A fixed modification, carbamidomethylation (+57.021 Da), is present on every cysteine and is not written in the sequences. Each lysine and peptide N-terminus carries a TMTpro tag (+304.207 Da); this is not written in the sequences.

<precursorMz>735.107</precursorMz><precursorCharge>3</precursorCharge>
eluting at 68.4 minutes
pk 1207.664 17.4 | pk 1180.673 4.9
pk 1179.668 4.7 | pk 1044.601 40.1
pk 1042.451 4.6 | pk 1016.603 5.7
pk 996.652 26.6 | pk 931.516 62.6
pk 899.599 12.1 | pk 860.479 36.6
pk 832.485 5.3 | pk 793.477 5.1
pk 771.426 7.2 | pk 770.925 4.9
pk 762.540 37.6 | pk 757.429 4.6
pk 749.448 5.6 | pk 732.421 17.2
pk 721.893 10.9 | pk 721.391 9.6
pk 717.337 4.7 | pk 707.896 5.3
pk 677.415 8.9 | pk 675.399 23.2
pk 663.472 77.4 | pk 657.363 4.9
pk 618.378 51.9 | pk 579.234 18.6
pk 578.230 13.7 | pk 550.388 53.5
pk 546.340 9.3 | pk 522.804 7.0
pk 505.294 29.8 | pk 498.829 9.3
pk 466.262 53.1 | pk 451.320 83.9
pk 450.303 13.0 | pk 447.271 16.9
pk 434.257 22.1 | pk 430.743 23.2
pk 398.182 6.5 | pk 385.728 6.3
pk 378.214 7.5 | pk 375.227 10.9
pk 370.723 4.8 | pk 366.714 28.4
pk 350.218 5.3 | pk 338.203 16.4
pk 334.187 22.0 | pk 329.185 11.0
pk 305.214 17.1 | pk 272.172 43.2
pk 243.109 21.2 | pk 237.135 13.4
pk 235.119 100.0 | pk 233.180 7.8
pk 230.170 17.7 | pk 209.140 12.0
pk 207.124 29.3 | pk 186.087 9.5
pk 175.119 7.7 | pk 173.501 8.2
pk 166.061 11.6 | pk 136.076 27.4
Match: EALGGQALYPHVLVK, near certain
PTMs: only the fixed ones; Molecular formula: C90[13C]14H169N21[15N]4O26; Intensity explained: 74%; Neutral mass: 2202.299 Da
Fragment matches: 235.12: internal PH, 451.32: y1, 663.47: y3, 931.52: b7, 550.39: y2, 618.38: b3, 1044.60: b8, 762.54: y4, 860.48: b6, 505.29: b2, 207.12: internal PH-CO, 136.08: Imm-Y, 996.65: y6, 675.40: b4, 434.26: b1, 334.19: internal PHV, 243.11: internal GGQ, 1207.66: b9, 732.42: b5, 305.21: intact tag, 447.27: internal PHVL, 237.14: internal HV, 450.30: y5(2+), 899.60: y5, 209.14: internal HV-CO, 721.89: b11(2+) iso1, 721.39: b11(2+), 186.09: internal GQ, 546.34: internal PHVLV, 498.83: y6(2+), 771.43: b12(2+) iso1, 398.18: internal YPH, 1016.60: a8, 350.22: internal HVL, 832.49: a6, 793.48: y12(2+), 770.93: b12(2+), 1180.67: a9 iso1, 1179.67: a9

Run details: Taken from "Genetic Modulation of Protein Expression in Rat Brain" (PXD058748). The sample comes from Rattus norvegicus. Recorded for this sample: material: whole brain. Digest: trypsin. Run on Orbitrap Fusion, fragmented with HCD.